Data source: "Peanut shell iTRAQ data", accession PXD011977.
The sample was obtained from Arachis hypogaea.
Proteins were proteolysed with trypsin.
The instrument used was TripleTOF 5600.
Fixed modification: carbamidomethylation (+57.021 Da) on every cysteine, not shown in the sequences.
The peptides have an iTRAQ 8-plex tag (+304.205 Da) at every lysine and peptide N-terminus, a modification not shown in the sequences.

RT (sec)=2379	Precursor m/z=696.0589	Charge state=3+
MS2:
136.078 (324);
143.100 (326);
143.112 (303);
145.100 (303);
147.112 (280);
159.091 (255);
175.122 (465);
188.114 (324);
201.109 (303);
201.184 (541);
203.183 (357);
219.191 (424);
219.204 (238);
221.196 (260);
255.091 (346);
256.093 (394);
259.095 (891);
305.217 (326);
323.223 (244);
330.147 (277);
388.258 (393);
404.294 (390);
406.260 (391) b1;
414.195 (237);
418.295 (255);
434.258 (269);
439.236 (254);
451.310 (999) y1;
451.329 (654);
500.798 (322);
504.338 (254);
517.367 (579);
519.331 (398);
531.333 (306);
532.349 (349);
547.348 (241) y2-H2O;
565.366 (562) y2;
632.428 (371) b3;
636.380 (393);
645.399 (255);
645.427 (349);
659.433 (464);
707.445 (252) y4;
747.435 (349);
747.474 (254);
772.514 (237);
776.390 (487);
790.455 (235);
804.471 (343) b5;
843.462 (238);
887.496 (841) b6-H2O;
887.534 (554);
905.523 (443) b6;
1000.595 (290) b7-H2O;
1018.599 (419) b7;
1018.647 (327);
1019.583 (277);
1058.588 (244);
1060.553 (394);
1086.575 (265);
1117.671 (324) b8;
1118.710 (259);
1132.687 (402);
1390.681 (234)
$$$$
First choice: TILDGTLVFDAANK (prob. 0.99)
PTMs: only the fixed ones
Precursor error: -18.3 ppm
Intensity explained: 23%
Bond coverage: 9 of 13
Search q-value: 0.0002